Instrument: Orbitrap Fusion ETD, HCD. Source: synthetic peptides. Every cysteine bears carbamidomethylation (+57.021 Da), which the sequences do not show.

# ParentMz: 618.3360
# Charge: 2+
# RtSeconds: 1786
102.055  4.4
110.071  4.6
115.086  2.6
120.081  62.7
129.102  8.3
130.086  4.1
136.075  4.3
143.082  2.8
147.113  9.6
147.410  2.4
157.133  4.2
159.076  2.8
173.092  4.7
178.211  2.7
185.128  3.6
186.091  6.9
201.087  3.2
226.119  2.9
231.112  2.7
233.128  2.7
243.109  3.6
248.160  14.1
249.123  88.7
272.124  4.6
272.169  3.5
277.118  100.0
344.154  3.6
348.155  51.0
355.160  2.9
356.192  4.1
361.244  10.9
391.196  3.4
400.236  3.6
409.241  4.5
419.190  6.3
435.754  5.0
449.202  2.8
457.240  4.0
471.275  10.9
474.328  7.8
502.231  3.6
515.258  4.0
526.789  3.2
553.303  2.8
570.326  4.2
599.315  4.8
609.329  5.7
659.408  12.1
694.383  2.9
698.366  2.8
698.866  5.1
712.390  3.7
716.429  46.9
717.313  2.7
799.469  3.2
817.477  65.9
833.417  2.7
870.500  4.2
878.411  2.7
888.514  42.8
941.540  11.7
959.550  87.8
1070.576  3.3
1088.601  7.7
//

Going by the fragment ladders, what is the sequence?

For the precursor at m/z 618.3360 in charge state 2+, the neutral mass is 1234.657 Da.

Here is the y series, read from the C-terminus and starting from water plus a proton (19.018):
y1 147.113: +128.095 = K
y2 248.160: +101.047 = T
y3 361.244: +113.084 = L/I
y4 474.328: +113.084 = L/I
y6 659.408: +185.080 = tentatively A + N, or G + Q, order unknown
y7 716.429: +57.021 = G
y8 817.477: +101.048 = T
y9 888.514: +71.037 = A
y10 959.550: +71.036 = A
y11 1088.601: +129.051 = E
Taking the last y ion from MH+ leaves 147.06 = F

The b-ion series, read from the N-terminus, with a start of 1.007 (one proton):
b2 277.118: +276.111 = tentatively E + F, order unknown
b3 348.155: +71.037 = A
b4 419.190: +71.035 = A

Partial sequence: FEAATG[gap 185.080]LLTK. Leu and Ile weigh the same, so both are written L.

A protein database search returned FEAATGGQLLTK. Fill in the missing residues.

Gap 185.080 -> GQ (185.080)
The peptide's calculated mass is 1234.656 Da.

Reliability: very strong, 99%
Peak annotations: 277.118 (b2); 249.123 (a2); 959.550 (y10); 817.477 (y8); 120.081 (immonium F); 348.155 (b3); 716.429 (y7); 888.514 (y9); 248.160 (y2); 659.408 (y6); 941.540 (y10-H2O); 471.275 (y10-H2O^2); 361.244 (y3); 147.113 (y1); 129.102 (y1-H2O); 474.328 (y4); 1088.601 (y11); 186.091 (int GQ); 419.190 (b4); 609.329 (prec-H2O^2); 435.754 (y9-H2O^2); 173.092 (int AT); 272.124 (int EAA); 409.241 (y8^2); 102.055 (immonium E); 870.500 (y9-H2O); 130.086 (y1-NH3); 356.192 (int GGQL); 400.236 (y8-H2O^2); 502.231 (b5-H2O); 243.109 (int GGQ); 344.154 (int TGGQ); 391.196 (a4); 1070.576 (y11-H2O); 799.469 (y8-H2O); 201.087 (int EA); 159.076 (int TG); 143.082 (int AA); 115.086 (int AA-CO)